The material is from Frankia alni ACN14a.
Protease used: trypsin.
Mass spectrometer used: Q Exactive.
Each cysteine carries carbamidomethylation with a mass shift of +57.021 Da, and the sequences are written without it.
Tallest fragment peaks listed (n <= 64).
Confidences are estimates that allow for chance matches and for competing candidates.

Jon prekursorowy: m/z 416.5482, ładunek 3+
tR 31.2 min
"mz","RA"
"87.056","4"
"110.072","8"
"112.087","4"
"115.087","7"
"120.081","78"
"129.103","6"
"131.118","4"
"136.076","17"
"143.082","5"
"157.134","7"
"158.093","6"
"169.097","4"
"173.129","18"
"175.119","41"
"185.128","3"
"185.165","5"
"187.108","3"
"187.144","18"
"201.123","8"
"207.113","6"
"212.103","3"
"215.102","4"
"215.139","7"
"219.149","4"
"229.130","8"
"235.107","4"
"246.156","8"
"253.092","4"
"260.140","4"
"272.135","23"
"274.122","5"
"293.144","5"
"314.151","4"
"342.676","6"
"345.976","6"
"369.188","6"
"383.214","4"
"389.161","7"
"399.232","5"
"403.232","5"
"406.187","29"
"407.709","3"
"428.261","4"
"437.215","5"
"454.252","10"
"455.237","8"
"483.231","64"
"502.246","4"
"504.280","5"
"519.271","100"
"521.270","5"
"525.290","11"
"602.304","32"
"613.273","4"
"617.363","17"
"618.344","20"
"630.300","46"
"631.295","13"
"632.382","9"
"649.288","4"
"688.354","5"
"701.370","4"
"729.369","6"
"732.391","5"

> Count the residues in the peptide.
Its length is 10 residues.

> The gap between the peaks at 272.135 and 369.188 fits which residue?
Here the gap is 97.053, a match for proline (P) with its residue mass of 97.053.

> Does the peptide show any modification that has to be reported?
Modifications to report: none.

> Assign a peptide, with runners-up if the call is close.
1) RDPNFVLCAR	secure, 99%

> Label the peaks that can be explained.
y4 519.271
imm(F) 120.081
b4 483.231
b5 630.300
y1 175.119
a5 602.304
y3 406.187
b2 272.135
y5 618.344
y2 246.156
a4 455.237
y2-NH3 229.130
y3-NH3 389.161
b3 369.188
b6 729.369
y1-NH3 158.093
LC internal 274.122
a6 701.370
y4-NH3 502.246
imm(R-NH3) 112.087
imm(N) 87.056
y4++ 260.140
b5-NH3 613.273
PN internal 212.103

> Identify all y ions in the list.
y1, y2, y3, y4 and y5.